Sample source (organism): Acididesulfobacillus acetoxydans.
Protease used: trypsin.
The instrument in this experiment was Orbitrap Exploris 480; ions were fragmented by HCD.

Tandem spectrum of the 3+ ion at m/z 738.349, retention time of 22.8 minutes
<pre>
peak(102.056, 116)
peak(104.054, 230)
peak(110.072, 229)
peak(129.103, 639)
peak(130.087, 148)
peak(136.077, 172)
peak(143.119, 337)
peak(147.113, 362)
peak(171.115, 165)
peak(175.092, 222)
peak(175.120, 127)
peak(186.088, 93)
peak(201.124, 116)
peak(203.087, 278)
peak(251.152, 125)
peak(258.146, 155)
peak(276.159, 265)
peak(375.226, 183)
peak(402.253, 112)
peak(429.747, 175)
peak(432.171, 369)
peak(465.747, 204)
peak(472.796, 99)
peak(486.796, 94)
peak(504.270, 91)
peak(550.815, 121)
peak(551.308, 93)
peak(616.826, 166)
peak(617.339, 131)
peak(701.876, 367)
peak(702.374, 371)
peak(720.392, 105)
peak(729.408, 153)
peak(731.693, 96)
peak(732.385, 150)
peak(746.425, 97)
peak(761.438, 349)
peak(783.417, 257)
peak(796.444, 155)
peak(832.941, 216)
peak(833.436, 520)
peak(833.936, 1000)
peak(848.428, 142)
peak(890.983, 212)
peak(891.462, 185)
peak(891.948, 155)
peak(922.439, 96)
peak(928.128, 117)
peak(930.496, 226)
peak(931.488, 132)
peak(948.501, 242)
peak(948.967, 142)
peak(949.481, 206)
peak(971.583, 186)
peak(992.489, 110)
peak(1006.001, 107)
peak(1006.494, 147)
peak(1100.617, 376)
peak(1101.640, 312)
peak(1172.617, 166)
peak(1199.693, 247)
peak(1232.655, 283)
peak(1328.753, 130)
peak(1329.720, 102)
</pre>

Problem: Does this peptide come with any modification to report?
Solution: Yes. Modification(s): oxidation on W14.

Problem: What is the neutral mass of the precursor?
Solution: The m/z less the proton mass (1.00728), all multiplied by 3, is 2212.025 Da.

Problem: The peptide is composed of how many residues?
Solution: Number of residues: 20.

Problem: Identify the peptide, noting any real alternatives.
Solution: MANDSEYGLGGAVW(+15.99)TKDINR 0.90

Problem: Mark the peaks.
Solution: {"y13^2 iso1": 702.374, "y13^2": 701.876, "y11": 1232.655, "b2": 203.087, "y14^2": 783.417, "y7": 948.501, "imm. M": 104.054, "y7-18": 930.496, "a2": 175.092, "y7-18^2": 465.747, "y16^2": 891.462, "imm. Y": 136.077, "y11^2": 616.826, "y6-17": 729.408, "y18^2 iso1": 1006.494, "y17^2": 948.967, "y1": 175.120, "imm. E": 102.056, "y3": 402.253, "y18^2": 1006.001, "y6": 746.425, "internal-GGA": 186.088}

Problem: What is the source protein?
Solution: Aldehyde dehydrogenase B (DEACI_0771, A0A8S0WW96), residues 407 to 426.